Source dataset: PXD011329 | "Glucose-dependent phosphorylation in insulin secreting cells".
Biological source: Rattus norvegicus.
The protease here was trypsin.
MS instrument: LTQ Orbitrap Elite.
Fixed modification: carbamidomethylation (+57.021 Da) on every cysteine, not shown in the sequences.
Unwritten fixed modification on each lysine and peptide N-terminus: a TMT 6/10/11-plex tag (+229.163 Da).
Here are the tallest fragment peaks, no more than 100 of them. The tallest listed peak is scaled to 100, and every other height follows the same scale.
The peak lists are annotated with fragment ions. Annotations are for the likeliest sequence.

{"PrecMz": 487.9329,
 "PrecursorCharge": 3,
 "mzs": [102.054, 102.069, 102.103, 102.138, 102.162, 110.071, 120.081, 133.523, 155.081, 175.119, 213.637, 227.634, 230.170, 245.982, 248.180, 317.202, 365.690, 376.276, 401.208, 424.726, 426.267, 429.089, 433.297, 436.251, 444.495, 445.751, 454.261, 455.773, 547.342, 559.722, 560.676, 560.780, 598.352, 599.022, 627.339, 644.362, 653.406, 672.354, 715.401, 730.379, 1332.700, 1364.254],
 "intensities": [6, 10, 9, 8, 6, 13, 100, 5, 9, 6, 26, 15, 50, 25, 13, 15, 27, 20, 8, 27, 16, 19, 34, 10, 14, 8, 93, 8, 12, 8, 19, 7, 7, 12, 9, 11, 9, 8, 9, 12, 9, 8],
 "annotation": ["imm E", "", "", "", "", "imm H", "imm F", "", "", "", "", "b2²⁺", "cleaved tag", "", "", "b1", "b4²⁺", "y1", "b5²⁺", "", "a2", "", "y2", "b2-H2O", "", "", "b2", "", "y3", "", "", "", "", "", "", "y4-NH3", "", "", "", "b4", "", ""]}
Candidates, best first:
- SHFEANNGK 0.99
Chemical formula: C58[13C]8H102N16[15N]2O19
Error: -0.6 ppm
Source protein: Leucine--tRNA ligase, cytoplasmic (Lars1, Q5PPJ6)
Residues: 959-967
Measured neutral mass: 1460.777 Da
Residues the ladder does not order: F3-E4